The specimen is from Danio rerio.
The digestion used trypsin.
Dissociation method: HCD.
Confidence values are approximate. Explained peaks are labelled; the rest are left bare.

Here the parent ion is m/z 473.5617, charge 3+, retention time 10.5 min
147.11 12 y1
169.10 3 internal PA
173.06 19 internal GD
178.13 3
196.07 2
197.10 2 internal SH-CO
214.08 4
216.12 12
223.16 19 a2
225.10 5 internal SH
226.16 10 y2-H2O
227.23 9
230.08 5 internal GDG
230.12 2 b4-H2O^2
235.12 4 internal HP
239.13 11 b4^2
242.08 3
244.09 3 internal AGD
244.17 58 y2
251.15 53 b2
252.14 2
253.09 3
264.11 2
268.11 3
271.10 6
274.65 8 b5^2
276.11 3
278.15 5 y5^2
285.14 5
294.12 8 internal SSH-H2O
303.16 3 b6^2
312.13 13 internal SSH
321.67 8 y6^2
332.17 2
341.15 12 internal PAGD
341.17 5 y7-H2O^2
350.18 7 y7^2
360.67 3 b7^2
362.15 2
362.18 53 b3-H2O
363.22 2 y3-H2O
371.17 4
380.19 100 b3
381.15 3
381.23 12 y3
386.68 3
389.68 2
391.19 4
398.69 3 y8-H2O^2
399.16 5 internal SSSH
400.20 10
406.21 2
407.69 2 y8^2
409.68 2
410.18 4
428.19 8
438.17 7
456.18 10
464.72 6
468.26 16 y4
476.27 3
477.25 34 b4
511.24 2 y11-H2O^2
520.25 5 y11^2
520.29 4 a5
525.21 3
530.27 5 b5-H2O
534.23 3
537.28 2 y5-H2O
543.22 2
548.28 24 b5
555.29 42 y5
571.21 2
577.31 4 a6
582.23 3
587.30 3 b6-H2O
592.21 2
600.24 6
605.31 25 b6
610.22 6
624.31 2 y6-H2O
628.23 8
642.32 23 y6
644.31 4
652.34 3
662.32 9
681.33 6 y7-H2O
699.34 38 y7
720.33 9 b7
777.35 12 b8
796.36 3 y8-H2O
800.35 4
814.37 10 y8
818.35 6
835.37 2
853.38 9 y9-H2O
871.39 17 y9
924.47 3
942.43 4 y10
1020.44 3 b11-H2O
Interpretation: HLEPAGDGSSSHPK
P(correct): 0.99
Modifications: none; Molecular formula: C59H91N19O22; Intensity explained: 79%; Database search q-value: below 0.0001; Species: Danio rerio; Precursor neutral mass: 1417.663 Da; Order not fixed by the main ion series: H1-L2